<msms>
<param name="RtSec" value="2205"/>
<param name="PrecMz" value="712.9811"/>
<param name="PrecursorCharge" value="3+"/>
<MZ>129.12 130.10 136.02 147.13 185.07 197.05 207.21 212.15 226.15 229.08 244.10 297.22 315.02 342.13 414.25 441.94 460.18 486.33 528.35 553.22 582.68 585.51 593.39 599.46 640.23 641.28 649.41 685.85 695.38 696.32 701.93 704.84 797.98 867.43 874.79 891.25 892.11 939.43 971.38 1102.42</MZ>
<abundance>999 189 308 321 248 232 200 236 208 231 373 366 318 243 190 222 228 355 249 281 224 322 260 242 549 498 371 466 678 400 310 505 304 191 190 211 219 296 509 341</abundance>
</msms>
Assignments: y5 553.22, y8 867.43, y14 2+ 797.98, b2 244.10, b3 315.02, b4 414.25, y6 or b6 640.23
Best hit: NEAVEPQEEDEQVSSGFSR
Estimated probability: 0.90
PTMs: none | Monoisotopic mass: 2135.9243 Da | Precursor mass error: -1.3 ppm | Matched intensity: 17% | Measured neutral mass: 2135.921 Da | Residues whose order the peaks leave open: N1-E2, P6-E11, Q12-S14, S15-R19

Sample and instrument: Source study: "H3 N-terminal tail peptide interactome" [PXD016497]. The sample analysed here came from Xenopus laevis. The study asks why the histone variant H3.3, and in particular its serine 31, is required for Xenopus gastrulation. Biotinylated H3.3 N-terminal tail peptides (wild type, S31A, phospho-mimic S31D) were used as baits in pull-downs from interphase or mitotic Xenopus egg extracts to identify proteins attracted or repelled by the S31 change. Experimental condition: material: egg extract; extract: biotinylated H3.3 N-terminal tail peptide pull-down, streptavidin beads. The protease used was trypsin. Data were collected with HCD fragmentation on Orbitrap Fusion. Fragment m/z values are accurate only to about 0.5.